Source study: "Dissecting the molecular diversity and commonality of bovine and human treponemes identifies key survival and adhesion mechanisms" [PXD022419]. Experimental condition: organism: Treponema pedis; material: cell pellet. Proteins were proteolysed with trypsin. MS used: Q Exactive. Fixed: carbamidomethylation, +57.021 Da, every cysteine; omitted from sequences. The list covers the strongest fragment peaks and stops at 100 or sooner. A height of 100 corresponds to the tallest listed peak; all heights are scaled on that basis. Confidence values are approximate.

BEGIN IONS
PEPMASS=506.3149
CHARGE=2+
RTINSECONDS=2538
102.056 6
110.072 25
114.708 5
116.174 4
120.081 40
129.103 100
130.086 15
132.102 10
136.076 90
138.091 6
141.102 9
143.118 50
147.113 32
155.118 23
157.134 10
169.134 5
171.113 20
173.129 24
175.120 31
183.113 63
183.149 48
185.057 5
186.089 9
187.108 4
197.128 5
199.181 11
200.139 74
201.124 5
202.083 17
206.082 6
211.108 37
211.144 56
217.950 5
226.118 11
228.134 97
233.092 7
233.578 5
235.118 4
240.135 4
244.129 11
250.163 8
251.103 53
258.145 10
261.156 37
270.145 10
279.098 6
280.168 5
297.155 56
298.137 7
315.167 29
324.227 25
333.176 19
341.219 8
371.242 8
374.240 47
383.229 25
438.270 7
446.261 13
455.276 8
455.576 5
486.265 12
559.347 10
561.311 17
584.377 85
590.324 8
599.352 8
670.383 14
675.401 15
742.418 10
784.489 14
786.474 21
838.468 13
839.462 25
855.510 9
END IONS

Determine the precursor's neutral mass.
1010.615 Da, where the mass equals 2 times (m/z − 1.00728).

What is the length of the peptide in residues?
The peptide is 9 residues long.

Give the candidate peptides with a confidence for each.
LNSLPILNK
Conf.: very high
Runners-up: nothing close

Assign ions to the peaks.
129.103 y1-H2O+; 130.086 y1-NH3+; 147.113 y1+; 200.139 a2+; 211.108 b2-NH3+; 228.134 b2+; 244.129 y2-NH3+; 261.156 y2+; 297.155 b3-H2O+; 298.137 b3-NH3+; 315.167 b3+; 324.227 internal-LPI; 341.219 internal-ILN; 374.240 y3+; 438.270 internal-PILN; 584.377 y5+; 784.489 y7+

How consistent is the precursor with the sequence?
The expected m/z is 506.3135, making the error +2.8 ppm.

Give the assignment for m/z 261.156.
The ion observed at m/z 261.156 is y2+. It represents the last 2 residues (NK), charge 1+.

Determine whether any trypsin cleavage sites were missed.
No missed sites.